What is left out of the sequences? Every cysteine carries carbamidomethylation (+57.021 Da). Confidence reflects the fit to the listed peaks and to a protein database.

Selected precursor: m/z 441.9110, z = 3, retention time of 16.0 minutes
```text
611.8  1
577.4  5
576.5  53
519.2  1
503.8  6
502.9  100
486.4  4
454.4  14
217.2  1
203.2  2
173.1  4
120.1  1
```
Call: TAFPGGGIHPITR (probable, 90%)
Chemical formula: C60H94N18O16
Theoretical neutral mass: 1322.7095 Da
Ion assignments: y10^2+ = 502.9, y11^2+ = 576.5, y9^2+ = 454.4, b2 = 173.1, y4 = 486.4, imm. F = 120.1

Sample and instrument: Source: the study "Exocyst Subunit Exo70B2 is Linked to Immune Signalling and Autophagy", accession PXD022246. Species of origin: Arabidopsis thaliana. Gel bands in-gel trypsin digested, STAGE-tip desalted; nanoLC C18 reverse phase; Orbitrap Velos Pro (kinase assays) or Q Exactive Plus (immunoprecipitates); Top20/Top10 DDA with inclusion lists targeting S/T-P phosphopeptides. The digest was prepared with trypsin. MS instrument: Q Exactive Plus | fragmentation: CID. Expect fragment mass errors of up to 0.5 m/z.